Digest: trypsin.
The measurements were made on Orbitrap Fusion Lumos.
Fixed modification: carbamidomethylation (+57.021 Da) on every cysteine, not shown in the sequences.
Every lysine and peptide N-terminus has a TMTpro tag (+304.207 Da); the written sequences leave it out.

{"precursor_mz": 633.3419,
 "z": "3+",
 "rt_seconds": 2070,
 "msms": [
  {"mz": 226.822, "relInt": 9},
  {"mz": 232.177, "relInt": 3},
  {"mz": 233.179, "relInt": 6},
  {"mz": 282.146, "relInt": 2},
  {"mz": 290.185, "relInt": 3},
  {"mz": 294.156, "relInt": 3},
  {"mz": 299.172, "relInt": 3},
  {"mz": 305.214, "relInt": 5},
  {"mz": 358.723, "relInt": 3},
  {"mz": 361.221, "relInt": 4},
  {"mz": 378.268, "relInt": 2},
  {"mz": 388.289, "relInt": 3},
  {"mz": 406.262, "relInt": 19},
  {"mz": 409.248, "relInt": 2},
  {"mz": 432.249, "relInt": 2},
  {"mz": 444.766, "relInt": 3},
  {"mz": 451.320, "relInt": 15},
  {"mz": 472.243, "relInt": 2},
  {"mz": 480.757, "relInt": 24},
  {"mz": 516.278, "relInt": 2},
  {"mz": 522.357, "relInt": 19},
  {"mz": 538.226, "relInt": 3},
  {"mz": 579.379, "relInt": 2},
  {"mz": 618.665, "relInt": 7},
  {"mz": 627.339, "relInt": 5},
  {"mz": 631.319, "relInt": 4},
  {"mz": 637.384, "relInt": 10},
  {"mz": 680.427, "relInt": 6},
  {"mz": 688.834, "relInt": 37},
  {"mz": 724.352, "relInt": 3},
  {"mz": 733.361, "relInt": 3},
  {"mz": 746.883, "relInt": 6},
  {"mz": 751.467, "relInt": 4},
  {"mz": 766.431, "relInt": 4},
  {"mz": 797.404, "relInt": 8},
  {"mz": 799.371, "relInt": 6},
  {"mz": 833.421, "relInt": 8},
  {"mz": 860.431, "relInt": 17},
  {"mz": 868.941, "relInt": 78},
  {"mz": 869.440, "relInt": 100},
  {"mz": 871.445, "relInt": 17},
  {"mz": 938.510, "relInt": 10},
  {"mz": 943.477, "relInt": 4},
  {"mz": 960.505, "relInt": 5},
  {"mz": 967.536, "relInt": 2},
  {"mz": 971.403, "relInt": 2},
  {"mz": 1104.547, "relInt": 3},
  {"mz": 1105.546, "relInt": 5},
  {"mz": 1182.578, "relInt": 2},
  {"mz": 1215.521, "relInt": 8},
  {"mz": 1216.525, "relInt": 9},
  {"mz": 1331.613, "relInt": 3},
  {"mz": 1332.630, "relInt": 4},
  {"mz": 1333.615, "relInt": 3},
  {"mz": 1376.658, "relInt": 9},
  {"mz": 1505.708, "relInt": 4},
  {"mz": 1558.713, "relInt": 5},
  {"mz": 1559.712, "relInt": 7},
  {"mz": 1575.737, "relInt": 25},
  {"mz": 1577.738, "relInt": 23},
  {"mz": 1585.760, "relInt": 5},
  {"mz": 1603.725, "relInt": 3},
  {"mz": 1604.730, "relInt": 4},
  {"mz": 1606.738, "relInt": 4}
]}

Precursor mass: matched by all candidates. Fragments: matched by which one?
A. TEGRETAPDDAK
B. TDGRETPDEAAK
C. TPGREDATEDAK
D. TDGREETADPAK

C

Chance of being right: 99%
Fragment ions: [(305.214, "intact tag"), (358.723, "b4²⁺"), (378.268, "a1"), (406.262, "b1"), (451.320, "y1"), (472.243, "b6-NH3²⁺"), (480.757, "b6²⁺"), (516.278, "b7²⁺"), (522.357, "y2"), (627.339, "prec-H2O³⁺"), (631.319, "b9²⁺"), (637.384, "y3"), (688.834, "b10²⁺"), (724.352, "b11²⁺"), (746.883, "y11²⁺"), (766.431, "y4"), (938.510, "y6"), (943.477, "b6-NH3"), (960.505, "b6"), (1182.578, "y8"), (1376.658, "b10")]